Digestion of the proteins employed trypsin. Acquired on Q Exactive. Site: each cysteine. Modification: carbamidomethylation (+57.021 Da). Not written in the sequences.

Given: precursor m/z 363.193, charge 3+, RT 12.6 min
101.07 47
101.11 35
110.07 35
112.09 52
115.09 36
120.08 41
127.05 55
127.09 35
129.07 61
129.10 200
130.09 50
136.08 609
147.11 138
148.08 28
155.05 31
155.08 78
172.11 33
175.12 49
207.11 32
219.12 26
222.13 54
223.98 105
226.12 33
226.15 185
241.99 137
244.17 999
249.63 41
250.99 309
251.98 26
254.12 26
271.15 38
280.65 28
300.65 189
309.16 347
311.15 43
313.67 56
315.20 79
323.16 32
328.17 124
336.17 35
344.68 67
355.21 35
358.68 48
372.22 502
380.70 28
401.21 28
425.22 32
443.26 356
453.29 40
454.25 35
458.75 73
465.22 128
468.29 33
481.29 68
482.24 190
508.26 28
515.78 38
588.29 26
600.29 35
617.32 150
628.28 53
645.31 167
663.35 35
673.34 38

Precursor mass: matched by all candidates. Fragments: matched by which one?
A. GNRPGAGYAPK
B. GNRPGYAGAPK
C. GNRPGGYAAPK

Choice B, GNRPGYAGAPK.

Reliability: 99%
Assignments: 244.17: y2, 136.08: immonium Y, 372.22: y4, 443.26: y5, 129.10: y1-H2O, 482.24: b5, 226.15: y2-H2O, 645.31: b6, 617.32: a6, 147.11: y1, 465.22: b5-NH3, 328.17: b3, 315.20: y3, 155.08: int. PG, 458.75: y9++, 129.07: int. AG, 222.13: y5++, 628.28: b6-NH3, 112.09: immonium R-NH3, 130.09: y1-NH3, 358.68: b7++, 101.07: int. AG-CO, 311.15: b3-NH3, 515.78: y10++, 271.15: int. NR, 127.09: int. PG-CO, 101.11: immonium K, 663.35: y7, 226.12: int. GAP, 425.22: b4, 323.16: b6++, 155.05: b2-NH3, 380.70: y8++